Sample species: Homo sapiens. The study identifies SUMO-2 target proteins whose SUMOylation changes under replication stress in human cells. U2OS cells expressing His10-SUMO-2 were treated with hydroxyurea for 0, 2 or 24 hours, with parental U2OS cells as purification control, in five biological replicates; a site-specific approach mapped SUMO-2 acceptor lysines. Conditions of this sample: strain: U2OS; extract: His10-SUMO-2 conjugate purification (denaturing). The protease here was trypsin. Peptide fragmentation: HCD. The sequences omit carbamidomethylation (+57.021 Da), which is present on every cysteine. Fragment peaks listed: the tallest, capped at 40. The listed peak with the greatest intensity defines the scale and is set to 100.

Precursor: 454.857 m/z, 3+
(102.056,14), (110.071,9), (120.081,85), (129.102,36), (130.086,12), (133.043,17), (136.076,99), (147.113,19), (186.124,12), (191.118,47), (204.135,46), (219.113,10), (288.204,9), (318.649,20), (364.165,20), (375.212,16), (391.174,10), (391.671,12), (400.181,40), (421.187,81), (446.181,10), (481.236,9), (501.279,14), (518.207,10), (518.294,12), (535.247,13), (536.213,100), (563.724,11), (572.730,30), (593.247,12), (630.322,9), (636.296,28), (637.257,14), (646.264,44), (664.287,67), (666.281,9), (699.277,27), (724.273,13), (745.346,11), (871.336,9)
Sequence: AFRCEYDGCGK, 99%
Mods: only the fixed ones; Intensity explained: 83%; Bond coverage: 10 of 10; Order taken from the database: none
Explained peaks:
(102.056,14) <Imm-E>, (110.071,9) <none>, (120.081,85) <Imm-F>, (129.102,36) <y1-H2O>, (130.086,12) <y1-NH3>, (133.043,17) <Imm-C(cam)>, (136.076,99) <Imm-Y>, (147.113,19) <y1>, (186.124,12) <y2-H2O>, (191.118,47) <a2>, (204.135,46) <y2>, (219.113,10) <b2>, (288.204,9) <none>, (318.649,20) <none>, (364.165,20) <y3>, (375.212,16) <b3>, (391.174,10) <none>, (391.671,12) <none>, (400.181,40) <none>, (421.187,81) <y4>, (446.181,10) <int(RCE)>, (481.236,9) <none>, (501.279,14) <none>, (518.207,10) <y5-H2O>, (518.294,12) <none>, (535.247,13) <b4>, (536.213,100) <y5>, (563.724,11) <y9-H2O²⁺>, (572.730,30) <y9²⁺>, (593.247,12) <int(FRCE)>, (630.322,9) <none>, (636.296,28) <a5>, (637.257,14) <y10-H2O²⁺>, (646.264,44) <y10²⁺>, (664.287,67) <b5>, (666.281,9) <none>, (699.277,27) <y6>, (724.273,13) <none>, (745.346,11) <none>, (871.336,9) <none>